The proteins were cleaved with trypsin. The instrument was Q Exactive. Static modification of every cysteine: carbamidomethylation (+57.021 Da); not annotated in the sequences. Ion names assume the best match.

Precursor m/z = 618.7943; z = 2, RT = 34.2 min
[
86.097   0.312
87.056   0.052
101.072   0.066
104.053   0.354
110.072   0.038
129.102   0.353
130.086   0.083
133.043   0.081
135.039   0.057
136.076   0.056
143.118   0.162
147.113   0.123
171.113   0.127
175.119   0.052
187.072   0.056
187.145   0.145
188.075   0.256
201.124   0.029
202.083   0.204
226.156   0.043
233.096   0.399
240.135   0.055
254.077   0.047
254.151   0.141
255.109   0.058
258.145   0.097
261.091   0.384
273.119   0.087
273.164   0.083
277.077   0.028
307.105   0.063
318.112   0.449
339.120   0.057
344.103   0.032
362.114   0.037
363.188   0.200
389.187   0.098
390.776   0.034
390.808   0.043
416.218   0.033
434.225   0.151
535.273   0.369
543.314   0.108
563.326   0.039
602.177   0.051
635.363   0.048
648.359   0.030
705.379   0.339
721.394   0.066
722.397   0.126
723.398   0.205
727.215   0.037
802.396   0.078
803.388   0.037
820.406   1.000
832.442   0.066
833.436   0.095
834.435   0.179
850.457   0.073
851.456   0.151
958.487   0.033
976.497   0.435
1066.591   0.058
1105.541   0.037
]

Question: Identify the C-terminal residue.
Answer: K, that is, lysine.

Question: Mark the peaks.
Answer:
147.113  y1
363.188  y3
434.225  y4
535.273  y5
648.359  y6
705.379  y7
820.406  y8
976.497  y10
1105.541  y11
261.091  b2
318.112  b3
129.102  y1-H2O
130.086  y1-NH3
258.145  y2-H2O
416.218  y4-H2O
802.396  y8-H2O
958.487  y10-H2O
233.096  a2
143.118  GI-CO internal
171.113  GI internal
187.072  EG internal
86.097  imm L/I
104.053  imm M

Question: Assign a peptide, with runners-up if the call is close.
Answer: MEGVN[Deamidated]GITASEK - secure

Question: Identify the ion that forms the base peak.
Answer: The peak at m/z 820.406 is the ion y8, which here means the last 8 residues (NGITASEK), charge 1+.